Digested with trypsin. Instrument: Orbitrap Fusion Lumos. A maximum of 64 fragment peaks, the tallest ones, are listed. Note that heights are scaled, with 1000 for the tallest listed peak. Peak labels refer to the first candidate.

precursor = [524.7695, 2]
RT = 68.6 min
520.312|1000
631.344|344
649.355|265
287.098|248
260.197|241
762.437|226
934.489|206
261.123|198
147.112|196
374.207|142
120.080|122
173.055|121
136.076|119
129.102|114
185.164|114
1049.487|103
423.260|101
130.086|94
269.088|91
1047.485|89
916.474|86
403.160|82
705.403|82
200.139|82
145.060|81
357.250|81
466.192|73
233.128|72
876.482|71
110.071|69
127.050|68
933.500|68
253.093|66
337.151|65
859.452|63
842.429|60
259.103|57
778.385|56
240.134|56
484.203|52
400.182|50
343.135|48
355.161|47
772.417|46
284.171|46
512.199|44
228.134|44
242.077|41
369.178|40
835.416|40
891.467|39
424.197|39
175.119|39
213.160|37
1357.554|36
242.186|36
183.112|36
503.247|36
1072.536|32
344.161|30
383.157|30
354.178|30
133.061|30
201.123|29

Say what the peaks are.
| m/z | ion |
|---|---|
| 129.102 | y1-H2O |
| 130.086 | y1-NH3 |
| 136.076 | imm. Y |
| 145.060 | a2 |
| 147.112 | y1 |
| 173.055 | b2 |
| 200.139 | internal NL-CO |
| 228.134 | internal NL |
| 233.128 | internal PY-CO |
| 242.186 | y2-H2O |
| 259.103 | a3 |
| 260.197 | y2 |
| 261.123 | internal PY |
| 269.088 | b3-H2O |
| 287.098 | b3 |
| 374.207 | internal PYL |
| 383.157 | b4-NH3 |
| 400.182 | b4 |
| 423.260 | y3 |
| 503.247 | internal LEPY |
| 512.199 | b5-NH3 |
| 520.312 | y4 |
| 631.344 | y5-H2O |
| 649.355 | y5 |
| 762.437 | y6 |
| 859.452 | y7-NH3 |
| 876.482 | y7 |
| 916.474 | y8-NH3 |
| 933.500 | y8 |

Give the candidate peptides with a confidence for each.
1. N(+0.98)GNLEPYLK [0.95]